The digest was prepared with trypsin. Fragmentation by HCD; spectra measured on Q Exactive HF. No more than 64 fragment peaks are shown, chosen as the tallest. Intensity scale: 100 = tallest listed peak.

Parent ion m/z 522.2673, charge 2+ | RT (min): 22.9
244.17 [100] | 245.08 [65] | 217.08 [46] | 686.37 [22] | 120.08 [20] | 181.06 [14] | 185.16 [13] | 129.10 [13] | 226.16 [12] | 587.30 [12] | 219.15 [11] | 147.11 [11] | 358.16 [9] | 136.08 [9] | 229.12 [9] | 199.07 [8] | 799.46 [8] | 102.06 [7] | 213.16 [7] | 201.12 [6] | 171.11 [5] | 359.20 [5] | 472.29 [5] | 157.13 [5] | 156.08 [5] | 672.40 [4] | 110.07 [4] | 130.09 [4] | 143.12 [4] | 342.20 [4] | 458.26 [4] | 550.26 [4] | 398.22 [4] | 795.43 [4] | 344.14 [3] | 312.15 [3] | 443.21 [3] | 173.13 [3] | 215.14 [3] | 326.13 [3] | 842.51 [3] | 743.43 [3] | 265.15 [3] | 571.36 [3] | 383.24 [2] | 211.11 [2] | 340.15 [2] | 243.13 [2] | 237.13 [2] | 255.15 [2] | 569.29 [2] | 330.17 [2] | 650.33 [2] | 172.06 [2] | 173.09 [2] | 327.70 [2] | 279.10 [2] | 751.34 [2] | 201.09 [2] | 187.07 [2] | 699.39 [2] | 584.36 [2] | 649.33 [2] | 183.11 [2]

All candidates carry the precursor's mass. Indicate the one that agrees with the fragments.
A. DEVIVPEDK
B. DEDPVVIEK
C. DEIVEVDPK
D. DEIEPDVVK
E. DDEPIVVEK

Choice C, DEIVEVDPK. The counts of b and y ions that match are 5 for A, 3 for B, 9 for C, 5 for D and 1 for E.

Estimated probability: 99%
Ion assignments: 102.06 is imm E, 129.10 is y1-18, 130.09 is y1-17, 147.11 is y1, 185.16 is int(IV-28), 201.12 is int(VE-28), 211.11 is int(VE-18), 213.16 is int(IV), 215.14 is int(EI-28), 217.08 is a2, 226.16 is y2-18, 229.12 is int(VE), 243.13 is int(EI), 244.17 is y2, 245.08 is b2, 312.15 is int(VDP), 326.13 is int(EVD-18), 330.17 is a3, 340.15 is b3-18, 342.20 is int(EIV), 344.14 is int(EVD), 358.16 is b3, 359.20 is y3, 443.21 is int(VEVD), 458.26 is y4, 569.29 is y5-18, 587.30 is y5, 686.37 is y6, 799.46 is y7